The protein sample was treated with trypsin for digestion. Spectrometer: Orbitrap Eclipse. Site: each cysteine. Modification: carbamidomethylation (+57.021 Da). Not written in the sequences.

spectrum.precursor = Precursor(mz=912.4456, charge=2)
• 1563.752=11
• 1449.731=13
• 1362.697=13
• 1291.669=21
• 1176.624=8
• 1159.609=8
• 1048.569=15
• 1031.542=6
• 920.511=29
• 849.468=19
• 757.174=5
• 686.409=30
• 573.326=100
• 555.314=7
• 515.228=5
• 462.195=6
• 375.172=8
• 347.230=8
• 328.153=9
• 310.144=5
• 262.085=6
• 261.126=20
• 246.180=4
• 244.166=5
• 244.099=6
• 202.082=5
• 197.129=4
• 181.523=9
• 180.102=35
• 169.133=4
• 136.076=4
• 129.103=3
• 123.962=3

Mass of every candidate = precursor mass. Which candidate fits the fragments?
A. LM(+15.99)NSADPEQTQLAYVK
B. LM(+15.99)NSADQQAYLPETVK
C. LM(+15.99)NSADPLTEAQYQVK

Result: B, LM(+15.99)NSADQQAYLPETVK. Ion matches (b and y): 9 for A, 15 for B and 9 for C.

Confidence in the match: 99%
Ion assignments: 129.10 y1-H2O, 136.08 Y immonium, 197.13 b2-CH4SO, 202.08 internal NS, 246.18 y2, 261.13 b2, 262.09 internal M(+15.99)N, 328.15 internal PET, 347.23 y3, 375.17 b3, 462.20 b4, 515.23 b5-H2O, 555.31 y5-H2O, 573.33 y5, 686.41 y6, 849.47 y7, 920.51 y8, 1031.54 y9-NH3, 1048.57 y9, 1159.61 y10-NH3, 1176.62 y10, 1291.67 y11, 1362.70 y12, 1449.73 y13, 1563.75 y14